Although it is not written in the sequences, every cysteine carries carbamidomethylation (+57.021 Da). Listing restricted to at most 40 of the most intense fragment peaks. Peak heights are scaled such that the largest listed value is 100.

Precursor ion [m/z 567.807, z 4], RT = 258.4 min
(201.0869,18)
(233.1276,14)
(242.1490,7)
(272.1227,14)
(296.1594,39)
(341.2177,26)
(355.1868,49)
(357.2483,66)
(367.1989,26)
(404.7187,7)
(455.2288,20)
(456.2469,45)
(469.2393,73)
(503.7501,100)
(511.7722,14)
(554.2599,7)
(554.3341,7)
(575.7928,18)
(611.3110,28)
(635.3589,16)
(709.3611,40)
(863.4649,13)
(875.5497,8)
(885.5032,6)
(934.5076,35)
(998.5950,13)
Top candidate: NHKESIEALQALADLFMPIK (0.90)
Modified residues: none
Formula: C102H166N26O30S
Theoretical neutral mass: 2267.1984 Da
Backbone bonds with an ion: 9 of 19
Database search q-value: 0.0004
Precursor neutral mass: 2267.199 Da
Order taken from the database: N1-I6, E7-A8, D14-L15, F16-M17, P18-K20
Fragment ions: 357.2483 y3, 355.1868 b6^2, 709.3611 b6, 934.5076 y8, 611.3110 b11^2, 455.2288 b8^2, 201.0869 int EA, 575.7928 b10^2, 635.3589 y5, 511.7722 b9^2, 863.4649 y7, 242.1490 int LQ

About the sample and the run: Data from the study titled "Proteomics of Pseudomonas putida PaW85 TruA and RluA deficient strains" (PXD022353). The origin of the sample is Pseudomonas putida KT2440. Recorded for this sample: strain: PaW85 (KT2440 isogenic); material: whole cells; genotype: wild type; medium: M9 glucose + casamino acids; time: mid-log phase. Peptides were produced with trypsin as the protease. Mass spectrometer: LTQ Orbitrap XL.